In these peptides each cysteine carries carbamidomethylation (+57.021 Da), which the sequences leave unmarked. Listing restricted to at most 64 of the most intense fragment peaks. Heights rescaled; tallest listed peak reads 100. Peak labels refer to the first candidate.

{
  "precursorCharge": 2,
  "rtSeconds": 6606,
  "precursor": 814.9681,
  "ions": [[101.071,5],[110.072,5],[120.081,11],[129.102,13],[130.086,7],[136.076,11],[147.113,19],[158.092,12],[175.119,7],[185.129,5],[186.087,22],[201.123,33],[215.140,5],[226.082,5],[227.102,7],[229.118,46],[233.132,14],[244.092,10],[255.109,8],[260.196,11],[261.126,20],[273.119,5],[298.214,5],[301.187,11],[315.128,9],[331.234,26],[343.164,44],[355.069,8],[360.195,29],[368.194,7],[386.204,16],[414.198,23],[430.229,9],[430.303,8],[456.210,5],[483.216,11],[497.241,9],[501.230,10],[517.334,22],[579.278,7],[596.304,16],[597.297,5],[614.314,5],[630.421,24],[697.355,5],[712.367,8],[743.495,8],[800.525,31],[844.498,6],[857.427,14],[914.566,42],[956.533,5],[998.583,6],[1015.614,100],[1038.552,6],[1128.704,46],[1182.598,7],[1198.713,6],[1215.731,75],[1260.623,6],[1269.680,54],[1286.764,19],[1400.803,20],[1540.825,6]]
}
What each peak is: 147.113 [y1], 260.196 [y2], 331.234 [y3], 430.303 [y4], 517.334 [y5], 630.421 [y6], 800.525 [y8], 914.566 [y9], 1015.614 [y10], 1128.704 [y11], 1215.731 [y12], 1286.764 [y13], 1400.803 [y14], 229.118 [b2], 343.164 [b3], 414.198 [b4], 501.230 [b5], 614.314 [b6], 129.102 [y1-H2O], 130.086 [y1-NH3], 998.583 [y10-NH3], 1198.713 [y12-NH3], 483.216 [b5-H2O], 596.304 [b6-H2O], 697.355 [b7-H2O], 1182.598 [b12-NH3], 201.123 [a2], 386.204 [a4], 158.092 [NA-CO internal], 185.129 [AL internal], 186.087 [NA internal], 215.140 [LT internal], 226.082 [EN-H2O internal], 244.092 [EN internal], 255.109 [NAS-H2O internal], 273.119 [NAS internal], 315.128 [ENA internal]
Top hit: VENASLTNGILSVALK - 0.99
Formula: C71H125N19O24; Calculated mass: 1627.9145 Da; Precursor mass error: +4.4 ppm; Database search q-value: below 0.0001

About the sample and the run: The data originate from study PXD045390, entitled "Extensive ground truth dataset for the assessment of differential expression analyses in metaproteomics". Digestion enzyme: trypsin. The measurements used Orbitrap Exploris 480 as the mass spectrometer and HCD for fragmentation.